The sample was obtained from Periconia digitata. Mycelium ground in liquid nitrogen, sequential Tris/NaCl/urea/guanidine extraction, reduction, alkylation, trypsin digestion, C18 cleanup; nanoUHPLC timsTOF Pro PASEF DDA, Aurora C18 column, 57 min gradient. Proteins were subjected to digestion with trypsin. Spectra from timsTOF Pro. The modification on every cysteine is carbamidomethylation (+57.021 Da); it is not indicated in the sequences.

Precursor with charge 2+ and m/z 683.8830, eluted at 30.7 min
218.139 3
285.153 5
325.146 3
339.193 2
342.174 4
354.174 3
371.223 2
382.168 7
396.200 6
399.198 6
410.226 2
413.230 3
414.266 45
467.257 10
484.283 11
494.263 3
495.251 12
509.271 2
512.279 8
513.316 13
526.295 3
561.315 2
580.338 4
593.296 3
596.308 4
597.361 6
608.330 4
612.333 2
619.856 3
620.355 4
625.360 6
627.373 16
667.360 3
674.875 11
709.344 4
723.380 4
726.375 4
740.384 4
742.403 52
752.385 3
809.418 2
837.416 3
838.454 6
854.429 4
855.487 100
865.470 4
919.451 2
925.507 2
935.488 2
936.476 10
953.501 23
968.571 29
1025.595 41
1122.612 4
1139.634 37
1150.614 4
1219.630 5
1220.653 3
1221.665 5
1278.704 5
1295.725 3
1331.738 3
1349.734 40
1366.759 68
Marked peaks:
y4 414.266
y6 +NV 627.373
y7 +D 742.403
y8 +L 855.487
y9 +L 968.571
y10 +G 1025.595
y11 +N 1139.634
y12^2 +V 619.856
y13 +G 1295.725
b4 342.174
b5 +G 399.198
b6 +L 512.279
b7 +L 625.360
b8 +D 740.384
b9 +N 854.429
b10 +V 953.501
b13 +PVA 1220.653
y8-NH3 838.454
y11-NH3 1122.612
y11-H2O^2 561.315
y12-NH3 1221.665
y13-NH3 1278.704
b4-NH3 325.146
b5-NH3 382.168
b6-H2O 494.263
b6-NH3 495.251
b7-NH3 608.330
b9-NH3 837.416
b10-H2O 935.488
b10-NH3 936.476
a6 484.283
a10 925.507
p-H2O^2 674.875
p 1366.759
internal-NGL 285.153
Rank 1: AGVNGLLDNVPVAK, probability 99%
Modified residues: none; Error: -7.4 ppm; Matched intensity: 78%; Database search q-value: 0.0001; Source protein: ATP synthase subunit alpha (PDIGIT_LOCUS2153, A0A9W4U388); Position in protein: 491-504; Measured neutral mass: 1365.751 Da; Specificity: one end was not made by the enzyme